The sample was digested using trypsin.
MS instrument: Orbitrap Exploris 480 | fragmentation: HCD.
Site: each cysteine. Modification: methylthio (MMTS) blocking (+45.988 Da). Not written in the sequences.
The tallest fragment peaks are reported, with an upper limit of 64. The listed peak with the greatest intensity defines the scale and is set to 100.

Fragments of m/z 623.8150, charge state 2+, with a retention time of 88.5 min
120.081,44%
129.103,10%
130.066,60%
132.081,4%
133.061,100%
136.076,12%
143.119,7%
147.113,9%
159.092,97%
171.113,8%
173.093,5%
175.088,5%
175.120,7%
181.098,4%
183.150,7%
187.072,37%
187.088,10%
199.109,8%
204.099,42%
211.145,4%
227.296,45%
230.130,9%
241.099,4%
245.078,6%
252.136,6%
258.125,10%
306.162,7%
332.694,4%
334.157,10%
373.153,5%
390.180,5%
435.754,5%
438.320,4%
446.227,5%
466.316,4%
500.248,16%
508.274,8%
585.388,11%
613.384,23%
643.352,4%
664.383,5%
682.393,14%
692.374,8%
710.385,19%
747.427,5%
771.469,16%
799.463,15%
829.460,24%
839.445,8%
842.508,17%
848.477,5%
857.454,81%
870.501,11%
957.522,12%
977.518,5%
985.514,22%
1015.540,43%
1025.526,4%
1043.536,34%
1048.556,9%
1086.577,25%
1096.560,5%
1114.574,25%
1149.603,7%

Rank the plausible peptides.
EDVRPIFWAN (very strong)

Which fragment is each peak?
120.081: imm. F; 133.061: y1; 159.092: imm. W; 183.150: internal-PI-CO; 187.072: y2-NH3; 204.099: y2; 211.145: internal-PI; 230.130: internal-WA-CO; 245.078: b2; 258.125: internal-WA; 306.162: internal-FW-CO; 334.157: internal-FW; 373.153: y3-NH3; 390.180: y3; 466.316: internal-VRPI; 500.248: b4; 682.393: a6; 692.374: b6-H2O; 710.385: b6; 829.460: a7; 839.445: b7-H2O; 857.454: b7; 1015.540: a8; 1025.526: b8-H2O; 1043.536: b8; 1086.577: a9; 1096.560: b9-H2O; 1114.574: b9

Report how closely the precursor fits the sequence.
Calc. m/z 623.8144, error +1.0 ppm.

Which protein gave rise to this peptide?
Methylenetetrahydrofolate reductase (NADH) 1 (MTHFR1, Q9SE60), residues 325 to 334 (not unique: other genes encoding it, 5).

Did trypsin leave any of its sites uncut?
The peptide contains none.

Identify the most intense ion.
Ion y1 is the peak at m/z 133.061: the last residue (N), charge 1+.